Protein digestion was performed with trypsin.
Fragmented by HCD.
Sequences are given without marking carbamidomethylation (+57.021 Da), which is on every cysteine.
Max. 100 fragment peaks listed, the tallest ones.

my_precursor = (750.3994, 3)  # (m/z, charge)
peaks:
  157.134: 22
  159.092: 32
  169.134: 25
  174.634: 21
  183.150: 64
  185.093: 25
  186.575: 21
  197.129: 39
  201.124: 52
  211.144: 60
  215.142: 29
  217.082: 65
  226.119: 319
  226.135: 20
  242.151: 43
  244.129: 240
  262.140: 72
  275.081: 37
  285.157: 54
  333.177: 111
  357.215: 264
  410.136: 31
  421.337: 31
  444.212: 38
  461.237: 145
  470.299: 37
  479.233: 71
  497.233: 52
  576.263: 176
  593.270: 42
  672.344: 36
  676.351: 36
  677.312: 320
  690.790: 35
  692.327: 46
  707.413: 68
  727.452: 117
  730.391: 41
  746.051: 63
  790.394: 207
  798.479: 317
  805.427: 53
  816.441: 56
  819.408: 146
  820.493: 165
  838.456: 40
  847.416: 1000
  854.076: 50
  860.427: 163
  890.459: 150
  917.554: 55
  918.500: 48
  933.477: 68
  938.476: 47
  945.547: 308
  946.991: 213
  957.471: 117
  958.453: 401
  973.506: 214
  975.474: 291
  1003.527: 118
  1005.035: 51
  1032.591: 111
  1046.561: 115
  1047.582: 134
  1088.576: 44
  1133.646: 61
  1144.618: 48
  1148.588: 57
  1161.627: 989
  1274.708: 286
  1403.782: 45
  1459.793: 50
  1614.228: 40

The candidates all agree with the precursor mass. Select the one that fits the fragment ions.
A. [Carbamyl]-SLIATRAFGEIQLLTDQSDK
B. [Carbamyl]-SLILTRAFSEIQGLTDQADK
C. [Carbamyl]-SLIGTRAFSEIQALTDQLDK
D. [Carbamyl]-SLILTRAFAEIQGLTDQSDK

B; [Carbamyl]-SLILTRAFSEIQGLTDQADK. b and y ion matches: 5 for A, 22 for B, 7 for C and 10 for D.

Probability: 99%
Assigned peaks:
int SE: 217.082
b2-H2O: 226.119
int IQ: 242.151
b2: 244.129
y2: 262.140
y3: 333.177
b3: 357.215
y4-NH3: 444.212
y4: 461.237
b4: 470.299
y9-H2O 2+: 479.233
y5: 576.263
y6: 677.312
b6: 727.452
b13 2+: 730.391
y7: 790.394
b7: 798.479
y8: 847.416
y16 2+: 890.459
a8: 917.554
y17-NH3 2+: 938.476
b8: 945.547
y17 2+: 946.991
y9-H2O: 957.471
y9-NH3: 958.453
y9: 975.474
y18 2+: 1003.527
b9: 1032.591
b10-NH3: 1144.618
b10: 1161.627
b11: 1274.708
b13: 1459.793